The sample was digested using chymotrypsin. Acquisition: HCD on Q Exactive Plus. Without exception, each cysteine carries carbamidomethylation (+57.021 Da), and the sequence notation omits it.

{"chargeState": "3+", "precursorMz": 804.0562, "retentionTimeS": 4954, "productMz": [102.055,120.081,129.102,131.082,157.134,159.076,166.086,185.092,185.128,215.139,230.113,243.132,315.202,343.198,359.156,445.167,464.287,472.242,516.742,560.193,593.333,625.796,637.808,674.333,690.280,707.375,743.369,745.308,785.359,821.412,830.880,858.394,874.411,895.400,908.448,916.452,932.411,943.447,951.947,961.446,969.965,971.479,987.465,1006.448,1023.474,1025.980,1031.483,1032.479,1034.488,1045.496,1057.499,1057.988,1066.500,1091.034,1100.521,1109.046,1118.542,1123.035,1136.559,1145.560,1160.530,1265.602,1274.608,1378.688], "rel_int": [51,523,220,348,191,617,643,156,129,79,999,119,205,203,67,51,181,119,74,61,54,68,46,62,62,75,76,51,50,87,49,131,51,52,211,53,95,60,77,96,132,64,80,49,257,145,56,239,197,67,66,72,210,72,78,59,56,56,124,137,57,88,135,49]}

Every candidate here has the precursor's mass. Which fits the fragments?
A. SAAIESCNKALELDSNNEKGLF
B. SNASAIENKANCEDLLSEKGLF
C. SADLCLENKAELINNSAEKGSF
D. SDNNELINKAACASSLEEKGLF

Answer: A

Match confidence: almost certain
Fragment matches: 102.055 -> E immonium, 120.081 -> F immonium, 131.082 -> a2, 157.134 -> internal AI-CO, 159.076 -> b2, 166.086 -> y1, 185.128 -> internal AI, 215.139 -> internal IE-CO, 230.113 -> b3, 243.132 -> internal IE, 315.202 -> a4, 343.198 -> b4, 445.167 -> internal SNNE, 464.287 -> y4, 472.242 -> b5, 516.742 -> b10 2+, 593.333 -> y5, 637.808 -> b12 2+, 707.375 -> y6, 821.412 -> y7, 908.448 -> y8, 961.446 -> b9, 969.965 -> y17 2+, 1006.448 -> y9-NH3, 1023.474 -> y9, 1025.980 -> y18-NH3 2+, 1032.479 -> b10, 1034.488 -> y18 2+, 1057.499 -> b20-H2O 2+, 1057.988 -> b20-NH3 2+, 1066.500 -> b20 2+, 1091.034 -> y19 2+, 1118.542 -> y10-H2O, 1123.035 -> b21 2+, 1136.559 -> y10, 1145.560 -> b11, 1265.602 -> y11, 1274.608 -> b12, 1378.688 -> y12